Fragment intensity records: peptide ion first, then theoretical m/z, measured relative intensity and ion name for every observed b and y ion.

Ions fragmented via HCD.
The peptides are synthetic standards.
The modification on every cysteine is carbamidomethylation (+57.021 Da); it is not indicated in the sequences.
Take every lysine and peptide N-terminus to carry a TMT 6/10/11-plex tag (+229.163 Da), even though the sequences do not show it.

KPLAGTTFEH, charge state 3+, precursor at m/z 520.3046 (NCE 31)
(156.077,1000) y1
(285.119,90) y2
(294.218,160) b1++
(399.286,50) b3++
(432.188,30) y3
(434.805,30) b4++
(463.315,30) b5++
(513.839,170) b6++
(564.363,440) b7++
(587.428,100) b1
(637.897,280) b8++
(702.419,720) b9++
(972.479,30) y9

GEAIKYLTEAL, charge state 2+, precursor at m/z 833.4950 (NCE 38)
(132.102,20) y1
(203.139,30) y2
(287.192,70) b1
(332.182,10) y3
(416.234,230) b2
(479.310,370) b5++
(487.271,240) b3
(560.842,640) b6++
(600.355,220) b4
(617.384,720) b7++
(667.908,550) b8++
(732.429,1000) b9++
(767.948,520) b10++
(957.613,50) b5
(1066.635,100) y7
(1120.677,50) b6
(1179.719,40) y8
(1233.761,30) b7
(1250.756,40) y9
(1379.798,40) y10

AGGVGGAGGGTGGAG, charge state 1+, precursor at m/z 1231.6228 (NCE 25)
(301.207,220) b1
(358.229,120) b2
(415.250,170) b3
(514.319,950) b4
(533.231,110) y8
(571.340,370) b5
(604.269,50) y9
(628.362,370) b6
(661.290,80) y10
(699.399,1000) b7
(718.311,320) y11
(756.420,490) b8
(813.442,460) b9
(817.380,90) y12
(870.463,410) b10
(874.401,120) y13
(931.423,600) y14
(971.511,730) b11
(1028.532,410) b12
(1085.554,460) b13
(1156.591,940) b14

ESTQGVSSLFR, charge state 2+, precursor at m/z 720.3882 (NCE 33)
(175.119,1000) y1
(322.187,90) y2
(359.213,750) b1
(435.271,50) y3
(446.245,240) b2
(522.303,90) y4
(547.292,190) b3
(609.336,170) y5
(675.351,320) b4
(708.404,80) y6
(732.373,470) b5
(765.425,290) y7
(831.441,350) b6
(893.484,160) y8
(918.473,200) b7
(994.532,170) y9
(1005.505,280) b8
(1081.564,420) y10
(1118.589,180) b9
(1265.657,160) b10

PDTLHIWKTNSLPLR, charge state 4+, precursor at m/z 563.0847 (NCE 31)
(175.119,143) y1
(397.224,643) b5++
(442.250,143) b2
(453.766,71) b6++
(531.986,143) y11+++
(543.298,143) b3
(579.364,286) y8++
(656.382,500) b4
(672.404,1000) y9++
(699.415,143) y6
(728.945,500) y10++
(793.441,143) b5
(800.462,71) y7

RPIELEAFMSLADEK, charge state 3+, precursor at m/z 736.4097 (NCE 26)
(363.229,50) b4++
(376.276,260) y1
(402.737,80) y5++
(446.253,50) y6++
(484.292,90) b6++
(505.318,280) y2
(511.773,50) y7++
(519.811,150) b7++
(593.345,470) b8++
(620.345,680) y3
(658.865,640) b9++
(691.382,1000) y4
(702.381,720) b10++
(758.923,650) b11++
(794.442,730) b12++
(804.466,210) y5
(851.955,310) b13++
(891.498,360) y6
(916.477,200) b14++
(1022.539,110) y7
(1038.615,30) b7
(1185.683,70) b8
(1316.723,40) b9

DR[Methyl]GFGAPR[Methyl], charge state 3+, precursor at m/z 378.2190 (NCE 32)
(143.597,30) y2++
(179.116,10) y3++
(189.135,330) y1
(258.161,180) b2++
(281.161,50) y5++
(286.187,300) y2
(286.671,60) b3++
(309.672,550) y6++
(345.197,290) b1
(357.224,120) y3
(360.206,50) b4++
(388.716,230) b5++
(394.730,400) y7++
(414.246,1000) y4
(424.235,760) b6++
(472.761,40) b7++
(561.314,190) y5
(618.336,300) y6
(776.425,20) b5
(847.462,30) b6

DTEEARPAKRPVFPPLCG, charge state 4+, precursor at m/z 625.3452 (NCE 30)
(236.070,570) y2
(345.197,120) b1
(466.238,70) b6++
(538.311,400) b10+++
(543.260,70) y5
(575.287,100) b3
(599.017,530) y14+++
(603.684,80) b12+++
(642.031,40) y15+++
(652.707,100) b13+++
(685.058,60) b14+++
(704.330,330) b4
(717.409,200) b15+++
(718.728,50) y17+++
(755.104,1000) b16+++
(784.453,120) y12++

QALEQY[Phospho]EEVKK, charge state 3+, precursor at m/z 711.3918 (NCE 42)
(358.229,1000) b1
(367.270,110) y2++
(376.276,770) y1
(416.805,230) y3++
(429.266,810) b2
(481.326,180) y4++
(542.350,490) b3
(545.847,100) y5++
(667.362,40) y6++
(671.393,470) b4
(733.534,180) y2
(799.451,270) b5
(832.602,80) y3
(852.455,50) y9++
(878.950,40) b10++
(887.973,100) y10++
(961.645,60) y4
(1042.481,50) b6
(1090.687,70) y5
(1171.523,50) b7
(1300.566,70) b8
(1399.634,50) b9

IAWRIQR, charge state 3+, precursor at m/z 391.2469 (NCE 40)
(175.119,960) y1
(286.685,130) y4++
(303.178,400) y2
(343.254,1000) b1
(378.740,300) b4++
(379.725,60) y5++
(414.291,890) b2
(415.243,190) y6++
(416.262,470) y3
(435.282,30) b5++
(499.311,50) b6++
(600.371,180) b3
(829.479,40) y6

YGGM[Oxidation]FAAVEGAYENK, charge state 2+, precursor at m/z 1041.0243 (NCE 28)
(376.276,670) y1
(393.234,700) b1
(450.255,260) b2
(490.319,1000) y2
(507.276,190) b3
(619.361,460) y3
(654.312,250) b4
(782.425,460) y4
(801.380,280) b5
(853.462,180) y5
(872.417,370) b6
(910.483,970) y6
(943.455,410) b7
(1039.526,790) y7
(1042.523,450) b8
(1138.594,430) y8
(1171.566,320) b9
(1209.631,380) y9
(1228.587,80) b10
(1280.668,260) y10
(1299.624,120) b11
(1427.737,160) y11
(1688.815,50) y14

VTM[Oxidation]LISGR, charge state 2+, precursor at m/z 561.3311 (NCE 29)
(175.119,579) y1
(232.140,84) y2
(319.172,116) y3
(329.239,1000) b1
(430.286,232) b2
(432.257,168) y4
(545.341,253) y5
(577.322,284) b3
(690.406,610) b4
(692.376,116) y6
(793.424,684) y7
(803.490,663) b5
(890.522,263) b6
(947.543,284) b7